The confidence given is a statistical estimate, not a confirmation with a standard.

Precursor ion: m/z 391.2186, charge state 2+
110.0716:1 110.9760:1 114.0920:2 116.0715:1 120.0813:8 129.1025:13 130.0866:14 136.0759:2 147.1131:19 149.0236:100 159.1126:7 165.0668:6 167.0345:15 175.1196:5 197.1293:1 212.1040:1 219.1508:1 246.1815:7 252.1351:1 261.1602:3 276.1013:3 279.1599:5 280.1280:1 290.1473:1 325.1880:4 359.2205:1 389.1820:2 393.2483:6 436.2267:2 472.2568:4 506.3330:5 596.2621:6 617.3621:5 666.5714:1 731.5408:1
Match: GAM[Oxidation]IVFK (90%)
Modified residues: oxidation on M3
Mass error: +2.9 ppm
Backbone bonds with an ion: 3 of 6
Organism: Pyrococcus furiosus
Neutral mass: 780.423 Da
Order not fixed by the main ion series: G1-M3, V5-F6
Ion assignments:
y1+	147.1131
y3+	393.2483
y4+	506.3330
b3+	276.1013
b4+	389.1820
y1-H2O+	129.1025
y1-NH3+	130.0866
b3-CH4SO+	212.1040
b4-CH4SO+	325.1880
prec-CH4SO++	359.2205
immonium F	120.0813

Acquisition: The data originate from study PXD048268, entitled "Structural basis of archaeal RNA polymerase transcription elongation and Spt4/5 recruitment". The origin of the sample is Pyrococcus furiosus. Structure-function study of archaeal RNA polymerase and Spt4/5 in Pyrococcus furiosus. Affinity purification-mass spectrometry compared His-tagged RNA polymerase (rpoD-tagged strain) pulldowns with a His-tag-only control strain to identify interacting proteins, four replicates each. Recorded for this sample: material: His-tag affinity eluate from cell lysate; genotype: His-tagged rpoD (RNA polymerase subunit D); treatment: pulldown bait: His-tagged RNA polymerase; time: 12 hours growth; medium: half-strength SME with yeast extract, peptone, pyruvate; setting: 95 °C, anaerobic. For digestion, trypsin was used. Recorded on Q Exactive HF.